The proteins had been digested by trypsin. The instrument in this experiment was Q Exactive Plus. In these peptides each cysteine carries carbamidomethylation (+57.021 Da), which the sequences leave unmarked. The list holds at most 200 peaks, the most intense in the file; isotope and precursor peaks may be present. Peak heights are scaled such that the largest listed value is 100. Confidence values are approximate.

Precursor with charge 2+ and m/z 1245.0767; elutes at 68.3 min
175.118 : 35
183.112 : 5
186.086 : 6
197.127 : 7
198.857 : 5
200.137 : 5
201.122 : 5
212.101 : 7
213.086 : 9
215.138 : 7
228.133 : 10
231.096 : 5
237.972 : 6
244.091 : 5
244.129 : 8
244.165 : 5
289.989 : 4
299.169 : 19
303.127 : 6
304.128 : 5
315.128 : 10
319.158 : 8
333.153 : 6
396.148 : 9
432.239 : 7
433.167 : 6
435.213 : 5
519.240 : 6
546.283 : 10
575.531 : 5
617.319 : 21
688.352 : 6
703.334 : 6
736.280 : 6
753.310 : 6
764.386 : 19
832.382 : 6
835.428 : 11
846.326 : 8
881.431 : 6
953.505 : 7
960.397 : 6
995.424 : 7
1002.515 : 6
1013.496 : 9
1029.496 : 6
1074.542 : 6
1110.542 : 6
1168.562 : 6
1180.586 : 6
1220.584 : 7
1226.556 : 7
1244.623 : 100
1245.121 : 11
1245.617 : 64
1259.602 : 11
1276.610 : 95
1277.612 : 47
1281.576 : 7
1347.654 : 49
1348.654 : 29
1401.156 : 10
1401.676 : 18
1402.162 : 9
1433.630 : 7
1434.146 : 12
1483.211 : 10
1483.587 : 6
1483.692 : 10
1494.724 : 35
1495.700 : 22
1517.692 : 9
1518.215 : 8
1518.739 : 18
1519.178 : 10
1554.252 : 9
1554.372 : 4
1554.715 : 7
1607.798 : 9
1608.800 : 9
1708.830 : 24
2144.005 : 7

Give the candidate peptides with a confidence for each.
ESNTEGYTLFAPNTEAFANLGDK
Chance of being right: 0.99
Other candidates: none found

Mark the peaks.
internal-AN	186.086
internal-TL-H2O	197.127
internal-NL-CO	200.137
internal-PN	212.101
internal-TE-H2O	213.086
internal-TL	215.138
internal-NL	228.133
internal-TE	231.096
y2-H2O	244.129
internal-ANL	299.169
a3	303.127
y3	319.158
internal-FAN	333.153
y4	432.239
y5	546.283
y6	617.319
y7	764.386
y8	835.428
b9	995.424
y19 2+	1029.496
y12-NH3	1259.602
y12	1276.610
y12 M+1	1277.612
y13	1347.654
y13 M+1	1348.654
y14	1494.724
y15	1607.798
y15 M+1	1608.800
y16	1708.830

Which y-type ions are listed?
y3, y4, y5, y6, y7, y8, y12, y13, y14, y15, y16 and y19.

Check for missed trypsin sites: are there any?
No missed sites.